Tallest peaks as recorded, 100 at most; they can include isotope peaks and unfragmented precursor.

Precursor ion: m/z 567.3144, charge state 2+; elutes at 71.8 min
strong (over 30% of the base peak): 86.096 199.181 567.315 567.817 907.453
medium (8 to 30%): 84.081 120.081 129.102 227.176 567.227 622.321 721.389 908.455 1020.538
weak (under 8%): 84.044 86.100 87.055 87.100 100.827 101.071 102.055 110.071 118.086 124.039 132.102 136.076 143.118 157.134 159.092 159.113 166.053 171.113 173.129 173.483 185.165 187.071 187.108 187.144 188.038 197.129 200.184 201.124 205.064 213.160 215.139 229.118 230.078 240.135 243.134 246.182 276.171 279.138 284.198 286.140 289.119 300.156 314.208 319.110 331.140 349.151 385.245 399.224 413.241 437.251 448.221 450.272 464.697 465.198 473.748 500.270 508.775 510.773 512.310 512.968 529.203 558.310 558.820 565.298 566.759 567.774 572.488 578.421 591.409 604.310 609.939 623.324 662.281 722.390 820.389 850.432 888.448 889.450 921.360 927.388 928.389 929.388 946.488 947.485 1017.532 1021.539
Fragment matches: 118.09: y1 | 246.18: y2 | 450.27: y4 | 565.30: y5 | 622.32: y6 | 721.39: y7 | 850.43: y8 | 907.45: y9 | 1020.54: y10 | 510.77: y10++ | 227.18: b2 | 284.20: b3 | 413.24: b4 | 512.31: b5 | 888.45: b9 | 508.78: b10++ | 604.31: y6-H2O | 889.45: y9-H2O | 199.18: a2 | 385.25: a4 | 558.31: precursor-H2O++ | 567.32: precursor++ | 143.12: internal LG-CO | 171.11: internal LG | 187.07: internal GE | 201.12: internal EV-CO | 229.12: internal EV | 230.08: internal GDG | 276.17: internal FK | 286.14: internal GEV | 300.16: internal LGE | 399.22: internal LGEV | 448.22: internal DGFK | 84.04: imm(E-H2O) | 84.08: imm(K-NH3) | 86.10: imm(L/I) | 102.06: imm(E) | 120.08: imm(F) | 87.10: imm(L/I) isotope | 200.18: a2 isotope | 567.82: precursor++ isotope | 623.32: y6 isotope | 722.39: y7 isotope | 908.46: y9 isotope | 1021.54: y10 isotope
Proposed sequence: ILGEVGDGFKV, 99%
Mods: none; Chemical formula: C52H84N12O16; Error: +1.3 ppm; Intensity explained: 74%; Backbone bonds with an ion: 9 of 10; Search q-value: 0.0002; Protein: Complex I assembly factor ACAD9, mitochondrial (ACAD9, Q9H845); Location: 285-295; Observed mass: 1132.614 Da

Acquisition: Organism(s): Homo sapiens. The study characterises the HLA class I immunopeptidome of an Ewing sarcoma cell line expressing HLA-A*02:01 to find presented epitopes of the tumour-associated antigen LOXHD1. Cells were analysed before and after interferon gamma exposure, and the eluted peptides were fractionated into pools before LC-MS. The samples were not digested with a protease. The fragmentation method was HCD, and the measurements were made on Orbitrap Fusion.